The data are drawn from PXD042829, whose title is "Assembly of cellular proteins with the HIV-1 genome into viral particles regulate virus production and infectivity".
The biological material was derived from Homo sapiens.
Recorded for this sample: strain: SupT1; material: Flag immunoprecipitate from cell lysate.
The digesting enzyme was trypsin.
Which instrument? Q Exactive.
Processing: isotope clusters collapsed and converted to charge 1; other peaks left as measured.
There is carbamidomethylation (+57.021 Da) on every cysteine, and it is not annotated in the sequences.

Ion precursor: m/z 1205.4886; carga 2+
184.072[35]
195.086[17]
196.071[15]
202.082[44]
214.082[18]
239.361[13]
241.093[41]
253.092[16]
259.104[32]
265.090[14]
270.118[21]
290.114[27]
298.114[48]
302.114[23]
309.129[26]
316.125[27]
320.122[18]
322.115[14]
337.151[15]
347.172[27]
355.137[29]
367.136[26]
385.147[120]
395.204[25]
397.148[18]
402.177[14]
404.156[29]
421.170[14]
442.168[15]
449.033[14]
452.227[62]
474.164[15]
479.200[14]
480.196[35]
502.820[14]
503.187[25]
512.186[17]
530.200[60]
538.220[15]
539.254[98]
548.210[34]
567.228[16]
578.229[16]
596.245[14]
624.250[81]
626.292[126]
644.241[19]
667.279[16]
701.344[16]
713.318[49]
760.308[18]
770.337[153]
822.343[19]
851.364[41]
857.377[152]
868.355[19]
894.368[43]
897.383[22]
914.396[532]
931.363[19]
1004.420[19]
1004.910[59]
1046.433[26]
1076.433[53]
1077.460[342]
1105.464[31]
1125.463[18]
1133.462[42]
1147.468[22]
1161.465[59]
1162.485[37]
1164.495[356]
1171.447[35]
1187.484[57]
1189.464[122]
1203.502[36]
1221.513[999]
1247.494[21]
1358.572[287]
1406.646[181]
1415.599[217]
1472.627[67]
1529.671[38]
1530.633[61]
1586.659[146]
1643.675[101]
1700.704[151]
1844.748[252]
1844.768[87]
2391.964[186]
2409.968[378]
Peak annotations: 395.204: y3 +GYR | 452.227: y4 +G | 539.254: y5 +S | 626.292: y6 +S | 713.318: y7 +S | 770.337: y8 +G | 857.377: y9 +S | 914.396: y10 +G | 1077.460: y11 +Y | 1164.495: y12 +S | 1221.513: y13 +G | 1358.572: y14 +H | 1415.599: y15 +G | 1472.627: y16 +G | 1586.659: y18 +GG | 1643.675: y19 +G | 822.343: y19²⁺ | 1700.704: y20 +G | 894.368: y21²⁺ +S | 1844.748: y22 +G | 1004.420: y23²⁺ +Y | 1076.433: y25²⁺ +GS | 1133.462: y27²⁺ +GG | 202.082: b3 +GSG | 259.104: b4 +G | 316.125: b5 +G | 1189.464: b16 | 1147.468: y12-NH3 | 1203.502: y13-H2O | 184.072: b3-H2O | 241.093: b4-H2O | 298.114: b5-H2O | 385.147: b6-H2O | 548.210: b7-H2O | 1171.447: b16-H2O | 1161.465: a16 | 2409.968: parent | 195.086: internal GH | 309.129: internal GGGH
Sequences that fit:
1. GSGGGSYGSGGGGGGHGSYGSGSSSGGYR	99%
Mods: none; Theoretical neutral mass: 2408.9602 Da; Error: +1.0 ppm; Cleavages seen: 24 of 28; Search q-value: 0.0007; Source protein: Keratin, type II cytoskeletal 1 (KRT1, P04264); Neutral mass: 2408.963 Da